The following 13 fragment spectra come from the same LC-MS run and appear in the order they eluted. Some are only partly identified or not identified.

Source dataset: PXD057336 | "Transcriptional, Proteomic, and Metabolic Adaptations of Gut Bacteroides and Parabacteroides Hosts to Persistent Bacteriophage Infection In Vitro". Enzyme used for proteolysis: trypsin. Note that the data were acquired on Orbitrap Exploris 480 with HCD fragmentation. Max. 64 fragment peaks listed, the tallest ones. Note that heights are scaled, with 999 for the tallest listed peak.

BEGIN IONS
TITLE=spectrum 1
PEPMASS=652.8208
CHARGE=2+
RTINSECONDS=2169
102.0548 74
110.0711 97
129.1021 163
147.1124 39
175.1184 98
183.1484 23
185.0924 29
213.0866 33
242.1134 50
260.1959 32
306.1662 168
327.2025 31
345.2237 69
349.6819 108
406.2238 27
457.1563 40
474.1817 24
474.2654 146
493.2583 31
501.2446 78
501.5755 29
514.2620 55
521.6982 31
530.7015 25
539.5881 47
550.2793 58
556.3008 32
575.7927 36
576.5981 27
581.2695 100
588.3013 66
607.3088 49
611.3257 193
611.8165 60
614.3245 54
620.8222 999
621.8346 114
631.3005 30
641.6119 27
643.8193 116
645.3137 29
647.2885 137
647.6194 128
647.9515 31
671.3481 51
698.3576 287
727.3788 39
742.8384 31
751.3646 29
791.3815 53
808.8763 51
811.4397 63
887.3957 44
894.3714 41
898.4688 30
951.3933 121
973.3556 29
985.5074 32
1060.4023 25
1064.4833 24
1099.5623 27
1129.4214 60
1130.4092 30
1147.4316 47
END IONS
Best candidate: ERLDVGGM(+15.99)GQAR (confidence 90%)
Calculated monoisotopic mass: 1303.6303 Da
Neutral mass: 1303.627 Da
Interpreted peaks:
  102.0548 a1+
  175.1184 y1+
  501.2446 y10-H2O++
  514.2620 b4+
  556.3008 y11-CH4SO++
  588.3013 y11++
  620.8222 precursor-CH4SO++
  643.8193 precursor-H2O++
  727.3788 b7+
  791.3815 y8+

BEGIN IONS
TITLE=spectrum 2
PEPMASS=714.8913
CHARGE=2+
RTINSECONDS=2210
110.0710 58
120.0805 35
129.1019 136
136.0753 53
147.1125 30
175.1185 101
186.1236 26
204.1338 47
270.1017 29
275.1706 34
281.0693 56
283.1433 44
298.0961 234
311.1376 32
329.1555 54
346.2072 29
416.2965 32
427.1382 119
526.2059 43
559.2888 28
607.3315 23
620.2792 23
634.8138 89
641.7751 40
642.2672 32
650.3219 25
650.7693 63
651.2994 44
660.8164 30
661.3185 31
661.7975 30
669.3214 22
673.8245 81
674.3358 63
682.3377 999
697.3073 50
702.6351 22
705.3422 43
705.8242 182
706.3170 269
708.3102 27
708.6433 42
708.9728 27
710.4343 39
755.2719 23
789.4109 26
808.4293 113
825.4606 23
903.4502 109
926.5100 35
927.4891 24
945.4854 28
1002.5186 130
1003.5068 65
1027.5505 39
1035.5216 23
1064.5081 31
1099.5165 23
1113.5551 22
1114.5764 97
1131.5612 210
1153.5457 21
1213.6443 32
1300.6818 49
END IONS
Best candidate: KSVSTTDSHVVLR (confidence 90%)
Calculated monoisotopic mass: 1427.7732 Da
Neutral mass: 1427.768 Da
Interpreted peaks:
  110.0710 H immonium
  175.1185 y1+
  607.3315 y11++
  710.4343 y6+
  808.4293 y7-NH3+
  825.4606 y7+
  926.5100 y8+
  1027.5505 y9+
  1114.5764 y10+
  1213.6443 y11+
  1300.6818 y12+
Further peaks fit a co-eluting peptide: FYATHPEHVAAGK [z=2] - y1+ 147.1125, y2+ 204.1338, y3+ 275.1706, b2+ 311.1376, y4+ 346.2072, b5+ 620.2792, y9+ 945.4854, b10+ 1153.5457

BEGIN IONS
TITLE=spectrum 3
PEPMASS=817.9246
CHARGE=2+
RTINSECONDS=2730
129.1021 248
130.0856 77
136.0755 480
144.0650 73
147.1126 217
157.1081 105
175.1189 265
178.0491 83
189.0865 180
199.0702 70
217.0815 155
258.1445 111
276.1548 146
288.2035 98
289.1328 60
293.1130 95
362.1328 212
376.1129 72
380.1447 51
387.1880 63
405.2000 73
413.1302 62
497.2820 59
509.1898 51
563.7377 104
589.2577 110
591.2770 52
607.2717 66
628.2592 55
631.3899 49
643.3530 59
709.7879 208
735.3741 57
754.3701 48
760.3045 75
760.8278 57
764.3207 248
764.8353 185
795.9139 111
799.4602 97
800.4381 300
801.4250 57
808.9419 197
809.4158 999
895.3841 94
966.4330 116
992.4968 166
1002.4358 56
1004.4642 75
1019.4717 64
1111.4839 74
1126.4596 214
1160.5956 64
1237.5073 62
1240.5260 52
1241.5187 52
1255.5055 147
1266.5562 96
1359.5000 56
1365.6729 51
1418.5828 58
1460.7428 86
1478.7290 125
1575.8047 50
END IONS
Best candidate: RIVYVSC(+57.02)NPATQAR (confidence 90%)
Calculated monoisotopic mass: 1633.8359 Da
Neutral mass: 1633.835 Da
Interpreted peaks:
  136.0755 Y immonium
  157.1081 y1-H2O+
  175.1189 y1+
  631.3899 b5+
  643.3530 y6+
  809.4158 precursor-NH3++
  992.4968 b8+
  1004.4642 y9+
  1160.5956 b10+
  1365.6729 y12+
  1460.7428 b13+
  1478.7290 y13+

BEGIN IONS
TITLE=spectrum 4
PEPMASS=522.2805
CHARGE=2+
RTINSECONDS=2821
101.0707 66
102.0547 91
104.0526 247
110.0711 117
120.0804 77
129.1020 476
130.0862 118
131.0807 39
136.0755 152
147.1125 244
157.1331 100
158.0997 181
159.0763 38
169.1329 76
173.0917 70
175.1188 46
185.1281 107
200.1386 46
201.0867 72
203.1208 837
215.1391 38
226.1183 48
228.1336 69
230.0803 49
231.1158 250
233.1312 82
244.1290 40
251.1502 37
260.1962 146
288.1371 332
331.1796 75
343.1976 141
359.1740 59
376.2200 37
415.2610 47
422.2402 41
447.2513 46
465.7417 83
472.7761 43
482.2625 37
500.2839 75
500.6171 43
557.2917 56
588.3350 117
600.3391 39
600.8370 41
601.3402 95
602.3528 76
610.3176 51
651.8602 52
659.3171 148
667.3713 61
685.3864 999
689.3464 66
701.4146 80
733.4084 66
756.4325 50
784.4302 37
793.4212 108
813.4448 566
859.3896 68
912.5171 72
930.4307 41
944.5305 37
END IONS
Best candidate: MVGAPPSSIGK (confidence 98%)
Calculated monoisotopic mass: 1042.5481 Da
Neutral mass: 1042.546 Da
Interpreted peaks:
  104.0526 M immonium
  129.1020 y1-H2O+
  130.0862 y1-NH3+
  147.1125 y1+
  203.1208 a2+
  226.1183 int GAP
  228.1336 int VGA
  231.1158 b2+
  288.1371 b3+
  331.1796 a4+
  343.1976 y7++
  359.1740 b4+
  482.2625 int PPSSI
  588.3350 y6+
  667.3713 y7-H2O+
  685.3864 y7+
  813.4448 y9+
  912.5171 y10+

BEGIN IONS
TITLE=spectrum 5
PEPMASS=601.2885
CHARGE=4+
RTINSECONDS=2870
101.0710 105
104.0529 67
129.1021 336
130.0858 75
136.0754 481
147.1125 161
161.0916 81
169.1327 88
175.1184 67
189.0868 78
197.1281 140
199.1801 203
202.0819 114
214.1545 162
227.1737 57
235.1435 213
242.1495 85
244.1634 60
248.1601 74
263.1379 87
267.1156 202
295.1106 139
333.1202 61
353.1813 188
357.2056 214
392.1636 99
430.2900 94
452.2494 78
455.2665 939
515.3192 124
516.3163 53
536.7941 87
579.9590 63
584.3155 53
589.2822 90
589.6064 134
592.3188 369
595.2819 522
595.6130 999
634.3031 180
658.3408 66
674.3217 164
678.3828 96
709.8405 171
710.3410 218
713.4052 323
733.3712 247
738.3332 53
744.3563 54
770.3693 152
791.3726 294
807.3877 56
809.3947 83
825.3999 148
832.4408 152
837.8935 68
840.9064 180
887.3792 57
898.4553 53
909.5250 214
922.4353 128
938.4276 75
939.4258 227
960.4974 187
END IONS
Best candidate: LLSNMYVYAGSEHKHDAQNPK (confidence 90%)
Calculated monoisotopic mass: 2401.1485 Da
Neutral mass: 2401.125 Da
Interpreted peaks:
  101.0710 Q immonium
  104.0529 M immonium
  129.1021 y1-H2O+
  130.0858 y1-NH3+
  136.0754 Y immonium
  147.1125 y1+
  199.1801 a2+
  227.1737 b2+
  244.1634 y2+
  674.3217 y12++
  709.8405 y13++
  710.3410 y13++ 13C
  791.3726 y14++
  809.3947 y7+
  840.9064 y15++
  922.4353 y16++
Further peaks fit a co-eluting peptide: QIQVVAEDATK [z=2] - b2+ 242.1495, y2+ 248.1601, y6+ 634.3031, y7+ 733.3712, y8+ 832.4408, y9+ 960.4974

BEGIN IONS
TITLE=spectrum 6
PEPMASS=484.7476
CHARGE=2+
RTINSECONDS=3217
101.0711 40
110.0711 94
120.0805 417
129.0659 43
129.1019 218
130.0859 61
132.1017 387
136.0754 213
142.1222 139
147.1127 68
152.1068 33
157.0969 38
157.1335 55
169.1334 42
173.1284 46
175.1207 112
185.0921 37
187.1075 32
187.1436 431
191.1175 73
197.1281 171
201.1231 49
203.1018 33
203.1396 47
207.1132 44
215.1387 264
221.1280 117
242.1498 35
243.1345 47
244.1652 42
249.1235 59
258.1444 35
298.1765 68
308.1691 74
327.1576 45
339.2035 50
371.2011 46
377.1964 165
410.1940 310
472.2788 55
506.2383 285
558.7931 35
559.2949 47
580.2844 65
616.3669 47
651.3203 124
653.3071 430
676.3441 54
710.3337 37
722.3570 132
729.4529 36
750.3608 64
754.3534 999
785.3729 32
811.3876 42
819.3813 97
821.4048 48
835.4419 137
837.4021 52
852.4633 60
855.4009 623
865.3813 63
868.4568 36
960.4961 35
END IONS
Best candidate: ITTFEAMR (confidence 99%)
Calculated monoisotopic mass: 967.4797 Da
Neutral mass: 967.481 Da
Interpreted peaks:
  120.0805 F immonium
  175.1207 y1+
  185.0921 int TT-H2O
  187.1436 a2+
  197.1281 b2-H2O+
  203.1018 int TT
  215.1387 b2+
  221.1280 int TF-CO
  249.1235 int TF
  298.1765 b3-H2O+
  327.1576 y5++
  377.1964 y3+
  506.2383 y4+
  653.3071 y5+
  754.3534 y6+
  855.4009 y7+
Further peaks fit a co-eluting peptide: AVHGTNAALKEVGAL [z=3] - y1+ 132.1017, y2+ 203.1396, b3+ 308.1691, b6+ 580.2844, y6+ 616.3669, b7+ 651.3203, b8+ 722.3570, y7+ 729.4529, b9+ 835.4419

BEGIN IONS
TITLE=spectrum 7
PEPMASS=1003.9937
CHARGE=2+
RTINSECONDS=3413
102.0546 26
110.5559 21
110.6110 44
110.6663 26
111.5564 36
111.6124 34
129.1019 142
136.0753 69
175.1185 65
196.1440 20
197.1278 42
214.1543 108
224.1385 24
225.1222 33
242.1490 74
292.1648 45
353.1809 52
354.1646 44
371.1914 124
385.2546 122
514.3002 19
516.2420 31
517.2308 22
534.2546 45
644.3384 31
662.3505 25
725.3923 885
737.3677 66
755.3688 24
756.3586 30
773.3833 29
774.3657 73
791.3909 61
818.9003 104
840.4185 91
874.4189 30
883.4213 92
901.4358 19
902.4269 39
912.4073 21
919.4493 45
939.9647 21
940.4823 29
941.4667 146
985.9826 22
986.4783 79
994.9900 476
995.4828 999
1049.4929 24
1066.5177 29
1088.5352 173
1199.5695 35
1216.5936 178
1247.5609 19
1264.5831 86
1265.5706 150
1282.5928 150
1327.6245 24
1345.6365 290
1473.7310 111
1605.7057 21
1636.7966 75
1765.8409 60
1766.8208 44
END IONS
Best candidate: QIEYKEQFTDPNEPIR (confidence 99%)
Calculated monoisotopic mass: 2005.9745 Da
Neutral mass: 2005.973 Da
Interpreted peaks:
  102.0546 E immonium
  136.0753 Y immonium
  175.1185 y1+
  214.1543 a2+
  224.1385 b2-H2O+
  225.1222 b2-NH3+
  242.1490 b2+
  292.1648 int YK
  353.1809 b3-H2O+
  354.1646 b3-NH3+
  371.1914 b3+
  385.2546 y3+
  514.3002 y4+
  516.2420 b4-H2O+
  517.2308 b4-NH3+
  534.2546 b4+
  644.3384 b5-H2O+
  662.3505 b5+
  725.3923 y6+
  737.3677 y12++
  773.3833 b6-H2O+
  774.3657 b6-NH3+
  791.3909 b6+
  818.9003 y13++
  840.4185 y7+
  874.4189 y14-H2O++
  883.4213 y14++
  901.4358 b7-H2O+
  902.4269 b7-NH3+
  919.4493 b7+
  939.9647 y15++
  941.4667 y8+
  994.9900 precursor-H2O++
  995.4828 precursor-NH3++
  1049.4929 b8-NH3+
  1066.5177 b8+
  1088.5352 y9+
  1199.5695 y10-NH3+
  1216.5936 y10+
  1264.5831 b10-H2O+
  1265.5706 b10-NH3+
  1282.5928 b10+
  1327.6245 y11-H2O+
  1345.6365 y11+
  1473.7310 y12+
  1605.7057 b13-NH3+
  1636.7966 y13+
  1765.8409 y14+

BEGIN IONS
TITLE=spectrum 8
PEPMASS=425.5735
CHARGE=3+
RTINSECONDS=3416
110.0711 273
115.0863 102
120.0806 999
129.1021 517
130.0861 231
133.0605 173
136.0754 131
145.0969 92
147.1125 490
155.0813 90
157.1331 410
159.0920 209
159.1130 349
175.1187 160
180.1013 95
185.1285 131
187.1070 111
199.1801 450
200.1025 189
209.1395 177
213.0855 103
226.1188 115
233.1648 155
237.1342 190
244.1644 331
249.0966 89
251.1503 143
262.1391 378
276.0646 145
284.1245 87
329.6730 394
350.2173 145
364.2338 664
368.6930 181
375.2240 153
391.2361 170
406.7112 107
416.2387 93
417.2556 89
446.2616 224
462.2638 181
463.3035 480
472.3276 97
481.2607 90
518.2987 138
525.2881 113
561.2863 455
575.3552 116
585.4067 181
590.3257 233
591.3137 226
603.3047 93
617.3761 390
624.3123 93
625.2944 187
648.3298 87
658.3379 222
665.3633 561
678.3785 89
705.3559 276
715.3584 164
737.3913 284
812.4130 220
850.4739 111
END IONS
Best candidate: LIHVPGPDAIDK (confidence 99%)
Calculated monoisotopic mass: 1273.7030 Da
Neutral mass: 1273.699 Da
Interpreted peaks:
  110.0711 H immonium
  129.1021 y1-H2O+
  130.0861 y1-NH3+
  147.1125 y1+
  199.1801 a2+
  262.1391 y2+
  284.1245 int PDA
  329.6730 y6++
  350.2173 int IHV
  364.2338 b3+
  375.2240 y3+
  406.7112 y8++
  446.2616 y4+
  463.3035 b4+
  561.2863 y5+
  617.3761 b6+
  658.3379 y6+
  715.3584 y7+
  812.4130 y8+

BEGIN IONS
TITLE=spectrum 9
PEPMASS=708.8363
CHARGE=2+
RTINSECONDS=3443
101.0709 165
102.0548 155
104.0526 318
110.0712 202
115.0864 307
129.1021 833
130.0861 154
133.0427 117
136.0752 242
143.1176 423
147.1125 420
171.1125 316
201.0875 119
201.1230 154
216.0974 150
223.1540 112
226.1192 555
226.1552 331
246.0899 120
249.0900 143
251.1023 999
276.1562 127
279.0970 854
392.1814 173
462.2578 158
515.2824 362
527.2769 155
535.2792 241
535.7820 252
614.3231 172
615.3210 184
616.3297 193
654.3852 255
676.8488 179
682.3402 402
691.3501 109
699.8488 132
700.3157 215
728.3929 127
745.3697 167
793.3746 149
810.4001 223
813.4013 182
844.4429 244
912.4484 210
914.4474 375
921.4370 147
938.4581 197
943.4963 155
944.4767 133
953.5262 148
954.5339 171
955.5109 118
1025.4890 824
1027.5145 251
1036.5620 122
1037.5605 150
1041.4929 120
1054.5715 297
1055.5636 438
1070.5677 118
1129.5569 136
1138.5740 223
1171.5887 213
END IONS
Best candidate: MNGSLTLDSSYTK (confidence 99%)
Calculated monoisotopic mass: 1415.6602 Da
Neutral mass: 1415.658 Da
Interpreted peaks:
  104.0526 M immonium
  129.1021 y1-H2O+
  130.0861 y1-NH3+
  136.0752 Y immonium
  147.1125 y1+
  246.0899 b2+
  700.3157 y6+
  813.4013 y7+
  914.4474 y8+
  1027.5145 y9+
  1171.5887 y11+
Further peaks fit a co-eluting peptide: AVETPKVVETPQVETPKAEA [z=3] - b2+ 171.1125, y5+ 515.2824, y6+ 616.3297, y7+ 745.3697, y8+ 844.4429, b9+ 953.5262

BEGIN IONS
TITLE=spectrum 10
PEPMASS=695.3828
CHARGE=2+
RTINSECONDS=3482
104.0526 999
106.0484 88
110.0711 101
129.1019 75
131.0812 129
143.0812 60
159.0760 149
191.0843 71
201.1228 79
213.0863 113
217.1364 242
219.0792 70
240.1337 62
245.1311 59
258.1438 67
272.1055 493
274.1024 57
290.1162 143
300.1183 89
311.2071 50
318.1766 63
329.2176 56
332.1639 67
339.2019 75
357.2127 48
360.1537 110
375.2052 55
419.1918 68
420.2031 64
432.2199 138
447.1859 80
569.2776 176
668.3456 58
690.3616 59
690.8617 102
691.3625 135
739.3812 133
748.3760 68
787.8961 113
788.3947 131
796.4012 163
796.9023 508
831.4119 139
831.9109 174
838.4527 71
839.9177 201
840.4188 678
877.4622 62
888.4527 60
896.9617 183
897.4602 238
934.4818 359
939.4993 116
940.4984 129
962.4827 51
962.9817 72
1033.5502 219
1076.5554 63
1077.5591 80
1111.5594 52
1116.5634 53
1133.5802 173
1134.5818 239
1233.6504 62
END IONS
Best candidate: LGSVVGSVTAVSGEK (confidence 90%)
Calculated monoisotopic mass: 1388.7511 Da
Neutral mass: 1388.751 Da
Interpreted peaks:
  129.1019 y1-H2O+
  240.1337 b3-H2O+
  258.1438 b3+
  329.2176 a4+
  339.2019 b4-H2O+
  357.2127 b4+
  420.2031 y4+
  691.3625 y7+
  877.4622 y9+
  934.4818 y10+
  1033.5502 y11+
Further peaks fit a co-eluting peptide: ASMISPDFVGHTVAVHNGNK [z=3] - b2+ 159.0760, b3+ 290.1162, y3+ 318.1766, y4+ 432.2199, y5+ 569.2776, y6+ 668.3456, y7+ 739.3812, y8+ 838.4527, y9+ 939.4993, y10+ 1076.5554, y11+ 1133.5802

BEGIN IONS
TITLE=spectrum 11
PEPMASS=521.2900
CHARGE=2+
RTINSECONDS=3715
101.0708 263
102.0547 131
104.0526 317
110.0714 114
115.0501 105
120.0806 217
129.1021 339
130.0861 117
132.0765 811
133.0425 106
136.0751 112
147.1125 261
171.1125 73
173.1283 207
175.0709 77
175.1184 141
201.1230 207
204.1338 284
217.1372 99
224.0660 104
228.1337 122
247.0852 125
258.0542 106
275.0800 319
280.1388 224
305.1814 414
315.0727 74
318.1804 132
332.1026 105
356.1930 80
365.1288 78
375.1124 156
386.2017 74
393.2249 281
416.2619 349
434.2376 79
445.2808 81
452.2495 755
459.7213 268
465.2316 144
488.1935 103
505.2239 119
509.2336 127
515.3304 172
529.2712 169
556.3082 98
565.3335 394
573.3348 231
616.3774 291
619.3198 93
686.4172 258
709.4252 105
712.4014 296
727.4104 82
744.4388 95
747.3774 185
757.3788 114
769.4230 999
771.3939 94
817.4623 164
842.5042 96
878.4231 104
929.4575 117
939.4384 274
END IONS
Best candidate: (-17.03)-QSVQTVGAIR (confidence 90%)
Calculated monoisotopic mass: 1040.5615 Da
Neutral mass: 1040.565 Da
Interpreted peaks:
  101.0708 Q immonium
  175.1184 y1+
  416.2619 y4+
  509.2336 b5-H2O+
  515.3304 y5+
  616.3774 y6+
  727.4104 y7-NH3+
  744.4388 y7+
Further peaks fit a co-eluting peptide: AAHLPEQMIQNIAK [z=3] - y1+ 147.1125, b3+ 280.1388, b4+ 393.2249, y4+ 445.2808, y5+ 573.3348, b6+ 619.3198, y6+ 686.4172, b7+ 747.3774, y7+ 817.4623, b8+ 878.4231

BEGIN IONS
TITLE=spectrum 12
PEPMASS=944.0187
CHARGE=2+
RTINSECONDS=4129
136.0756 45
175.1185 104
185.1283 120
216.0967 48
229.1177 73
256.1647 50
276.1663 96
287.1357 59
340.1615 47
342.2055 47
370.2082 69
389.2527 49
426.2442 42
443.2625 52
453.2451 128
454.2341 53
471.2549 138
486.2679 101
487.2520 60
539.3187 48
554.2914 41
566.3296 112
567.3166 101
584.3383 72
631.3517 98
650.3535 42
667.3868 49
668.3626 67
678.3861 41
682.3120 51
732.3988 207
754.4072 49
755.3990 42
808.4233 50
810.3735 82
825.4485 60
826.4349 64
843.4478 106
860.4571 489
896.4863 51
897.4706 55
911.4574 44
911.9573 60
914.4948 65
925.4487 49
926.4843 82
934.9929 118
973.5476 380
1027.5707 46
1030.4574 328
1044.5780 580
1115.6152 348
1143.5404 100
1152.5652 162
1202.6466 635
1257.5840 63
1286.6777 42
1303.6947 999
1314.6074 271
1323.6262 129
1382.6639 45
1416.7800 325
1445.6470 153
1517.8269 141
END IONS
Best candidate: LAANTLTSAAIQTNQITR (confidence 99%)
Calculated monoisotopic mass: 1886.0221 Da
Neutral mass: 1886.023 Da
Interpreted peaks:
  175.1185 y1+
  185.1283 b2+
  216.0967 int NT
  256.1647 b3+
  276.1663 y2+
  287.1357 int ANT
  370.2082 b4+
  389.2527 y3+
  443.2625 a5+
  453.2451 b5-H2O+
  454.2341 b5-NH3+
  471.2549 b5+
  566.3296 b6-H2O+
  567.3166 b6-NH3+
  584.3383 b6+
  631.3517 y5+
  668.3626 b7-NH3+
  732.3988 y6+
  754.4072 b8-H2O+
  755.3990 b8-NH3+
  825.4485 b9-H2O+
  826.4349 b9-NH3+
  843.4478 b9+
  860.4571 y7+
  896.4863 b10-H2O+
  897.4706 b10-NH3+
  914.4948 b10+
  973.5476 y8+
  1027.5707 b11+
  1044.5780 y9+
  1115.6152 y10+
  1202.6466 y11+
  1286.6777 y12-NH3+
  1303.6947 y12+
  1416.7800 y13+
  1517.8269 y14+
Further peaks fit a co-eluting peptide: GEGSLMGNIGYQTNYER [z=2] - y5+ 682.3120, y6+ 810.3735, y8+ 1030.4574, y9+ 1143.5404, y10+ 1257.5840, y11+ 1314.6074, y12+ 1445.6470

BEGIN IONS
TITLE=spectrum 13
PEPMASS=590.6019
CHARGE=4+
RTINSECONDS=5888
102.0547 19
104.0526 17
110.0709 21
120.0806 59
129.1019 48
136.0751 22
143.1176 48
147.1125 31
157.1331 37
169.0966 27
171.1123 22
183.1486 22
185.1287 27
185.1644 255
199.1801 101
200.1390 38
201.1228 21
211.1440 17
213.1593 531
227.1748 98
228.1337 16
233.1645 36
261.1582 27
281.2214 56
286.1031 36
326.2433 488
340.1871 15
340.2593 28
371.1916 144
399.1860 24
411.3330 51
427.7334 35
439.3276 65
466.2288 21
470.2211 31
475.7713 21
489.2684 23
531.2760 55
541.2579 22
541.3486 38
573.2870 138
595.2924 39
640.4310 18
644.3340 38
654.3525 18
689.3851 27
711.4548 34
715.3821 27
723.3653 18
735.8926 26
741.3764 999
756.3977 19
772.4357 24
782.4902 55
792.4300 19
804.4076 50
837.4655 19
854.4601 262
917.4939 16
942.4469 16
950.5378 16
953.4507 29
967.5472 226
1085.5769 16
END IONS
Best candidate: VLILPAPAEEKTIGGIIIPDTAK (confidence 60%)
Neutral mass: 2358.378 Da
Interpreted peaks:
  102.0547 E immonium
  129.1019 y1-H2O+
  147.1125 y1+
  185.1644 a2+
  200.1390 y2-H2O+
  201.1228 y2-NH3+
  213.1593 b2+
  228.1337 int IGG
  326.2433 b3+
  340.2593 int LIL
  411.3330 a4+
  439.3276 b4+
  466.2288 int PAPAE
  531.2760 y5+
  967.5472 y10-NH3+
Further peaks fit a co-eluting peptide: IFPIESPAIDSIEVNK [z=3] - b2+ 261.1582, y4+ 489.2684, y6+ 689.3851, y7+ 804.4076, y8+ 917.4939, y10+ 1085.5769